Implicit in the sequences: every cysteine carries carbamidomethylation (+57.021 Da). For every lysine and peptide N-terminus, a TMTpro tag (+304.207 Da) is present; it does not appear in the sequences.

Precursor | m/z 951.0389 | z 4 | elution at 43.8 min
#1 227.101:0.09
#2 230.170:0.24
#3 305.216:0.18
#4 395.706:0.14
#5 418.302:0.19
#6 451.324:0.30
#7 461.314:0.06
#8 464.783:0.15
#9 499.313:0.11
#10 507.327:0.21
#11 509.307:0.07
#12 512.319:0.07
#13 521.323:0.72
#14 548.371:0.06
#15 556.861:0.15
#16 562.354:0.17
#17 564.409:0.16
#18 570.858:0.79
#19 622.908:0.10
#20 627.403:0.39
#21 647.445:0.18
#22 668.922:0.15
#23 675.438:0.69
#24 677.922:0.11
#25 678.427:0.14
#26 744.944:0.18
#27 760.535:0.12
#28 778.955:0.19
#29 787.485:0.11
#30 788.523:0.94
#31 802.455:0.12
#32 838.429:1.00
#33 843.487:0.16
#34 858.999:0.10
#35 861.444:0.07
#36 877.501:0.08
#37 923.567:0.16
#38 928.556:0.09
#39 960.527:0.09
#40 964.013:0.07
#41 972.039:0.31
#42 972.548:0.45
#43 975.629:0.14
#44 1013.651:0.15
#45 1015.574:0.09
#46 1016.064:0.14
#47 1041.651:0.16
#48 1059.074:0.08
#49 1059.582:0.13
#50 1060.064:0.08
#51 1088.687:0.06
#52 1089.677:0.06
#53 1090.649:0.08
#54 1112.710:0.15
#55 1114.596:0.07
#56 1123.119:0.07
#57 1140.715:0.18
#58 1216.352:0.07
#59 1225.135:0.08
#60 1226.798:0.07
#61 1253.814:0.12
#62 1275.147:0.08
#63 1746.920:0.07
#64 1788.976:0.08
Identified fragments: {"451.324": "y1", "564.409": "y2", "975.629": "y6", "1088.687": "y7", "622.908": "y8²⁺", "744.944": "y10²⁺", "802.455": "y11²⁺", "858.999": "y12²⁺", "972.039": "y14²⁺", "1015.574": "y15²⁺", "1059.074": "y16²⁺", "1123.119": "y17²⁺", "461.314": "b1", "928.556": "b6", "464.783": "b6²⁺", "1041.651": "b7", "521.323": "b7²⁺", "1140.715": "b8", "570.858": "b8²⁺", "1253.814": "b9", "627.403": "b9²⁺", "677.922": "b10²⁺", "778.955": "b12²⁺", "1226.798": "y8-H2O", "1114.596": "y17-NH3²⁺", "512.319": "b7-H2O²⁺", "562.354": "b8-NH3²⁺", "668.922": "b10-H2O²⁺", "877.501": "b14-H2O²⁺", "1013.651": "a7", "1112.710": "a8", "305.216": "whole tag", "678.427": "b10²⁺ 13C", "972.548": "y14²⁺ 13C", "1059.582": "y16²⁺ 13C"}
Likeliest peptide: RPTPATLVLTSDQSSPEIDEDRIPNSLLK (confidence 90%)
Elemental formula: C153[13C]14H280N40[15N]4O55
Calculated monoisotopic mass: 3800.0817 Da
Precursor mass error: +11.8 ppm
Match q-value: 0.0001
Organism: Mus musculus
Residues the ladder does not order: P2-T6, S11-D12, P16-E17, E20-D21, P24-L27

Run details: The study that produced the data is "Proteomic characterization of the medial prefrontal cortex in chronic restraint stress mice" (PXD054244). Material from Mus musculus was analysed. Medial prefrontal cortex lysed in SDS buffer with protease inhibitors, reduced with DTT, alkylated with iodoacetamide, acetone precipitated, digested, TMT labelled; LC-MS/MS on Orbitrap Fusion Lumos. Conditions of this sample: material: medial prefrontal cortex. Cleaved with trypsin. Analysis was carried out on Orbitrap Fusion Lumos.